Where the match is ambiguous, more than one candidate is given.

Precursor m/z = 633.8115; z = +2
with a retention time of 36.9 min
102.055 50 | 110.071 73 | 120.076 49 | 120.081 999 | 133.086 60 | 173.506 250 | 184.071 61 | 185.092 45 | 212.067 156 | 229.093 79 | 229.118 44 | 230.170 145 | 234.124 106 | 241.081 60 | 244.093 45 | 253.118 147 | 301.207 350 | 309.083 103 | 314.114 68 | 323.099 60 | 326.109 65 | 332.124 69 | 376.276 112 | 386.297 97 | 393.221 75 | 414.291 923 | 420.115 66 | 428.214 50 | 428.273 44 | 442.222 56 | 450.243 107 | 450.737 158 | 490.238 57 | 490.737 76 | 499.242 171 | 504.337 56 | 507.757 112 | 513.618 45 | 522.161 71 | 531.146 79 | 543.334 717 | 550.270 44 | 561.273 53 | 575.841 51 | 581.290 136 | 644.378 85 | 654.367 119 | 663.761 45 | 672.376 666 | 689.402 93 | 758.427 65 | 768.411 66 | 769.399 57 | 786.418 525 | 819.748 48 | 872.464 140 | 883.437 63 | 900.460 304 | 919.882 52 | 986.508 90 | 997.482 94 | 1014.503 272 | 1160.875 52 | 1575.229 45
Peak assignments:
* 253.118 = y2 +FS
* 301.207 = b1 +[TMT6plex]-A
* 414.291 = b2 +L
* 543.334 = b3 +E
* 672.376 = b4 +E
* 786.418 = b5 +N
* 900.460 = b6 +N
* 1014.503 = b7 +N
* 654.367 = b4-H2O
* 768.411 = b5-H2O
* 769.399 = b5-NH3
* 883.437 = b6-NH3
* 997.482 = b7-NH3
* 386.297 = a2
* 644.378 = a4
* 758.427 = a5
* 872.464 = a6
* 986.508 = a7
* 229.093 = internal NN
* 244.093 = internal EN
* 102.055 = imm. E
* 120.081 = imm. F
* 230.170 = tag ion
Ranked matches:
  [TMT6plex]-ALEENNNFS	0.50
  [TMT6plex]-AIEENNNFS	0.50
Mass alone cannot separate the I and L versions.
Observed mass: 1265.608 Da

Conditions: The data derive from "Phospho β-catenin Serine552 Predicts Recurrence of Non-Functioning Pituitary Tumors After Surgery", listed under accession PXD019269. In terms of species, the sample is from Homo sapiens. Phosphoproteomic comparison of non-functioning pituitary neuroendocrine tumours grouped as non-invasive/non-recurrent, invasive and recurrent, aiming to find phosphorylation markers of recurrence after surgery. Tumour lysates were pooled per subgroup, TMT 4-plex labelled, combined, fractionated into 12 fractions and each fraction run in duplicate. SDS lysis of frozen tumour tissue, pooling per subgroup, trypsin digestion, TMT 4-plex labelling, basic pH RP fractionation into 12 fractions, TiO2 phosphopeptide enrichment; nanoLC-MS/MS on Orbitrap Fusion/Velos, HCD, data-dependent. Proteolysis: trypsin. The fragments were produced by HCD.